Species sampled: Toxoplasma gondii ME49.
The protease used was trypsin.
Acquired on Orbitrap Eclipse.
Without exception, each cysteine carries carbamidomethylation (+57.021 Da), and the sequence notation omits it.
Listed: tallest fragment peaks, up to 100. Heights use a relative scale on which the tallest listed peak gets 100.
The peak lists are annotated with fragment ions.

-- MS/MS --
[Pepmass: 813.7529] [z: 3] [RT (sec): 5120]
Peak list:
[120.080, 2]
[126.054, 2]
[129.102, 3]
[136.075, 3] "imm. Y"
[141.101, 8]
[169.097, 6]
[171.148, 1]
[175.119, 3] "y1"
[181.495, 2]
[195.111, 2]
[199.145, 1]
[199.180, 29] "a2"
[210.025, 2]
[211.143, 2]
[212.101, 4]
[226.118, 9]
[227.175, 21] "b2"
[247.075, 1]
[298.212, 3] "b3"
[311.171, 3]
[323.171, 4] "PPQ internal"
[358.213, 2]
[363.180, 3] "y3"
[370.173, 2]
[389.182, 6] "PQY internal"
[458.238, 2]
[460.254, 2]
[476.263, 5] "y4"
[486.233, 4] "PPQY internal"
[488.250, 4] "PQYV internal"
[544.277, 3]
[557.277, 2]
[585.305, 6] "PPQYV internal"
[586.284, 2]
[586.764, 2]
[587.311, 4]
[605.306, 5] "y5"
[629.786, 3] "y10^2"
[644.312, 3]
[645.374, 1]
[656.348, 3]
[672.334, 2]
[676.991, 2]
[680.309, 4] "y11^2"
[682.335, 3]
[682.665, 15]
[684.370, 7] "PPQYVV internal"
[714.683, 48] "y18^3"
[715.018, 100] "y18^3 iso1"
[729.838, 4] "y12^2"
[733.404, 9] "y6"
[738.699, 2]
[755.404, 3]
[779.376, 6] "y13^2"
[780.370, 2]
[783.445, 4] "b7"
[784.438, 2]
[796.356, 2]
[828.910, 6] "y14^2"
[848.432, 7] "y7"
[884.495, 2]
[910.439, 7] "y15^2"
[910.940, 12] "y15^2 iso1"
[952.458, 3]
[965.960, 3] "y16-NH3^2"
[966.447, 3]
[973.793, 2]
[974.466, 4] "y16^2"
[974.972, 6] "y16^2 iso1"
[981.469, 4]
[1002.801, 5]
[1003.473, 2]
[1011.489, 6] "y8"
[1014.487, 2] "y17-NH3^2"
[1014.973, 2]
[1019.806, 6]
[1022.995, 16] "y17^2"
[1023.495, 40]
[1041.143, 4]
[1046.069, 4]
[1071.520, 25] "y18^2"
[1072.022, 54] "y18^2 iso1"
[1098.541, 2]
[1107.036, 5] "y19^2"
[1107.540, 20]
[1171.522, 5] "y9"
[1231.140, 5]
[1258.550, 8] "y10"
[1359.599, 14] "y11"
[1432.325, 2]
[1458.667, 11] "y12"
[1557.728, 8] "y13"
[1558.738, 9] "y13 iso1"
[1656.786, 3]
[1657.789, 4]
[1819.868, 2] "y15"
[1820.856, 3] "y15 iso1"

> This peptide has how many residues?
21 residues in total.

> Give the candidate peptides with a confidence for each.
LIAPPQYVVVTSCYDKELGMR (0.99)